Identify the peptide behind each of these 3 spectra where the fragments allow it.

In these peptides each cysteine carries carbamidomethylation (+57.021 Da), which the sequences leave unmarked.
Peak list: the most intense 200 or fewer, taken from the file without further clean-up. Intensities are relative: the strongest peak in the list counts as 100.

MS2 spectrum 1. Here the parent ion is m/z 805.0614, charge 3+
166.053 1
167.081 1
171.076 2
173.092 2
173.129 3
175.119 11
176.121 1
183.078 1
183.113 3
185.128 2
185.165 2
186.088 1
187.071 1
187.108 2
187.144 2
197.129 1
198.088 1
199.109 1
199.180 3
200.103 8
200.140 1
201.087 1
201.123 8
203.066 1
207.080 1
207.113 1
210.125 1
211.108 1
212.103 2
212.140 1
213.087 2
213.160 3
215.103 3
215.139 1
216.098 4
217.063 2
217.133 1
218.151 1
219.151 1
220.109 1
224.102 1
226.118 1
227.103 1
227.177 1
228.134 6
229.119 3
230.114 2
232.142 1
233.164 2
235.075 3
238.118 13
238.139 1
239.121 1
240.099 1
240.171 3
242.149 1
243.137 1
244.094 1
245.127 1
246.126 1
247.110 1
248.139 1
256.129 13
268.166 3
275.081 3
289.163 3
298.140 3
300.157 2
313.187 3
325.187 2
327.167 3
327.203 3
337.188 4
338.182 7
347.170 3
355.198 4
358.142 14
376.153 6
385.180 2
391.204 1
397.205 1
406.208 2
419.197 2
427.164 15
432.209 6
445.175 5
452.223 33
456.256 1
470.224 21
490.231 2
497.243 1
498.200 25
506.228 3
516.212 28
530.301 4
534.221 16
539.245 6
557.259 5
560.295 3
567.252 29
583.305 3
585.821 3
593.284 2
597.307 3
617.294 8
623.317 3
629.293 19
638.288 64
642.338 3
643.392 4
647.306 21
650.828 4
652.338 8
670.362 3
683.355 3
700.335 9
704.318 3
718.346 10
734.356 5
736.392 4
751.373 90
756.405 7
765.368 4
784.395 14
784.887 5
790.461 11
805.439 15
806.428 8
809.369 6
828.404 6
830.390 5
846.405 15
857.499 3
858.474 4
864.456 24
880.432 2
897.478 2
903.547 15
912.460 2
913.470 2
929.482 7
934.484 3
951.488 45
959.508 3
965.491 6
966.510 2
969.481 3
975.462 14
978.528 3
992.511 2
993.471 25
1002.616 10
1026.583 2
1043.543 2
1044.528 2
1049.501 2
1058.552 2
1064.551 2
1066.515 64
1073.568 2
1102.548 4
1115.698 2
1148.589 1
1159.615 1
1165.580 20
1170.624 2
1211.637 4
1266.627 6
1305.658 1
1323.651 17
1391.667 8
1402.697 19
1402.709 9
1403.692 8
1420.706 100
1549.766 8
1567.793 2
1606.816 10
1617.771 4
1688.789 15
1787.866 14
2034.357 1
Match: EVM(ox)SAIAQFPGTVDSILADYNR - 99%
Calculated mass: 2412.1631 Da; Matched intensity: 66%; Taxon: Pseudomonas aeruginosa
Fragment annotation:
- y1, 175.12
- y1 iso1, 176.12
- int(AI), 185.13
- int(AD), 187.07
- int(VD-CO), 187.11
- int(IL-CO), 199.18
- int(AQ), 200.10
- a2, 201.12
- int(DS), 203.07
- int(M(ox)S-CO), 207.08
- b2-H2O, 211.11
- int(VD), 215.10
- int(M(ox)S-H2O), 217.06
- int(FP-CO), 217.13
- int(IL), 227.18
- b2, 229.12
- int(M(ox)S), 235.08
- int(PGT-H2O), 238.12
- int(PGT-H2O) iso1, 239.12
- int(FP), 245.13
- int(VM(ox)), 247.11
- int(PGT), 256.13
- y2, 289.16
- int(LAD), 300.16
- int(IAQ), 313.19
- int(AQF), 347.17
- int(PGTV), 355.20
- b3-H2O, 358.14
- b3, 376.15
- int(M(ox)SAI), 419.20
- b4-H2O, 445.18
- y3, 452.22
- b5-CH4SO, 470.22
- a5, 506.23
- b5-H2O, 516.21
- b5, 534.22
- int(PGTVDS), 557.26
- y4, 567.25
- b6-CH4SO, 583.31
- b6-H2O, 629.29
- y5, 638.29
- b6, 647.31
- b7-H2O, 700.34
- b7, 718.35
- y6, 751.37
- y14²⁺, 784.40
- b8, 846.41
- y7, 864.46
- y8, 951.49
- b9-H2O, 975.46
- b9, 993.47
- y9, 1066.52
- y10, 1165.58
- y11, 1266.63
- y12, 1323.65
- y13-H2O, 1402.70
- y13-H2O iso1, 1403.69
- y13, 1420.71
- y14-H2O, 1549.77

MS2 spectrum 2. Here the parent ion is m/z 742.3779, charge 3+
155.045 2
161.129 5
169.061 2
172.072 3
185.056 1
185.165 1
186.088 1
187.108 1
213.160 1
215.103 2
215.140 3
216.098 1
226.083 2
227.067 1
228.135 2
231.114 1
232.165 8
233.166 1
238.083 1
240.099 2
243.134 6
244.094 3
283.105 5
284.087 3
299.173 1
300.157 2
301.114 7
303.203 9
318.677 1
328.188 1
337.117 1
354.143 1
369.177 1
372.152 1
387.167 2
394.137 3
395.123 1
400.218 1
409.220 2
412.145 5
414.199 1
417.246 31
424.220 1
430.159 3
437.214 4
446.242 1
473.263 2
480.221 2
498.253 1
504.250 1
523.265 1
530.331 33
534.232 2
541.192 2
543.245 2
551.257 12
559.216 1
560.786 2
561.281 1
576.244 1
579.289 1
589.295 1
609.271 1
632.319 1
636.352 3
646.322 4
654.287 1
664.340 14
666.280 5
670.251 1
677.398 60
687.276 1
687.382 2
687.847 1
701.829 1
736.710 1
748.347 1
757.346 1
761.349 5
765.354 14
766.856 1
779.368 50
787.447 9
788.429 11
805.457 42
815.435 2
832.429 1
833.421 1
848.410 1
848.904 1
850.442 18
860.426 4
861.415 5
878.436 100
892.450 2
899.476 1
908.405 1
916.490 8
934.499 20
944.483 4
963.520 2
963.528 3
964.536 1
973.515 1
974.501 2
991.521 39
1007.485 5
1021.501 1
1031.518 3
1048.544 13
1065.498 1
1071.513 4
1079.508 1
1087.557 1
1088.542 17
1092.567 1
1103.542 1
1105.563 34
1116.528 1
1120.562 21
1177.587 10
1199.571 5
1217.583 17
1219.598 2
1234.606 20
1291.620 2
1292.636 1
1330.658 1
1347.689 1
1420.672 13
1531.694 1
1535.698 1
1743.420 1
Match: no reliable match

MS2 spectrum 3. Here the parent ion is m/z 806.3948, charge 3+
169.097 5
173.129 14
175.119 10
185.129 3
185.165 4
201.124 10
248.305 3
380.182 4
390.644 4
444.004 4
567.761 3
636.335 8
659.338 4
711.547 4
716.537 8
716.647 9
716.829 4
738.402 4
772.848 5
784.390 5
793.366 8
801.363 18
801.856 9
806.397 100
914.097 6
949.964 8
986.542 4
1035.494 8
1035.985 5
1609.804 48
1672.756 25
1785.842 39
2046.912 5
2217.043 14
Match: TVFGNLLAGPTAEEQDDREQAR - 90%
Calculated mass: 2416.1619 Da; Matched intensity: 62%
Fragment annotation:
- a2, 173.13
- y1, 175.12
- int(LA), 185.13
- b2, 201.12
- y13²⁺, 772.85
- y14²⁺, 801.36
- precursor³⁺, 806.40
- y17²⁺, 949.96
- y19²⁺, 1035.49
- y15, 1672.76
- y16, 1785.84
- y20, 2217.04

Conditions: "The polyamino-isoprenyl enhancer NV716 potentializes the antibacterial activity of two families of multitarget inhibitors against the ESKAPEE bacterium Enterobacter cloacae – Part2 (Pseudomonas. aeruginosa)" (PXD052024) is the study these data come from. Organism of origin: Pseudomonas aeruginosa BWHPSA046. Cleavage enzyme: trypsin. Acquisition was done on Q Exactive Plus. The software merged each recognised isotope cluster into one peak at charge 1.